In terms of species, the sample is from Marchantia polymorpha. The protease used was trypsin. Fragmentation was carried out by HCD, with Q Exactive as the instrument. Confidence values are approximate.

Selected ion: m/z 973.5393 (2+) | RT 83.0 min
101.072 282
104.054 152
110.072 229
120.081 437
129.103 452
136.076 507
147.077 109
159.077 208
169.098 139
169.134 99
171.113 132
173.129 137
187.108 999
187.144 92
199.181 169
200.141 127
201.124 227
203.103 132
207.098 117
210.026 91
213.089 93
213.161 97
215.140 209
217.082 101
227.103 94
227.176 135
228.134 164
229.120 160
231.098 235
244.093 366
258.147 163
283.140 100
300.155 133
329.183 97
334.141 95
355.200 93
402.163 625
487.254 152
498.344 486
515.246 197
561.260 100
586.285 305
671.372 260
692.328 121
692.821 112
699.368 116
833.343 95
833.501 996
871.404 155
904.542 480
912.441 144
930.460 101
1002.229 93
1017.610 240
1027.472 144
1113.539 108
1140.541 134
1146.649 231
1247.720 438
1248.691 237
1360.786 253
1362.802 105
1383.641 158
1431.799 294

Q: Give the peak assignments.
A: 498.344 y4; 833.501 y7 +PTH; 904.542 y8 +A; 1017.610 y9 +L; 1146.649 y10 +E; 1247.720 y11 +T; 1360.786 y12 +L; 159.077 b2 +SA; 402.163 b4 +QD; 515.246 b5 +I; 586.285 b6 +A; 699.368 b7 +L; 912.441 b9-NH3; 487.254 a5; 671.372 a7; 300.155 int. DIA; 101.072 imm(Q); 110.072 imm(H)

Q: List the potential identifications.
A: SAQDIALTELAPTHPIRL
ID confidence: 99%

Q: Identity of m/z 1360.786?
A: m/z 1360.786 is identified as y12, representing the last 12 residues (LTELAPTHPIRL), charge 1+.

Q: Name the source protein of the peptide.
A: 14-3-3 domain-containing protein (AXG93_1130s1190, A0A176VJA6), residues 160 to 177.

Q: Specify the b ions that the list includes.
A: b2, b4, b5, b6 and b7.

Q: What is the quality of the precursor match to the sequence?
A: The calculated m/z equals 973.5389; accordingly, the error equals +0.4 ppm.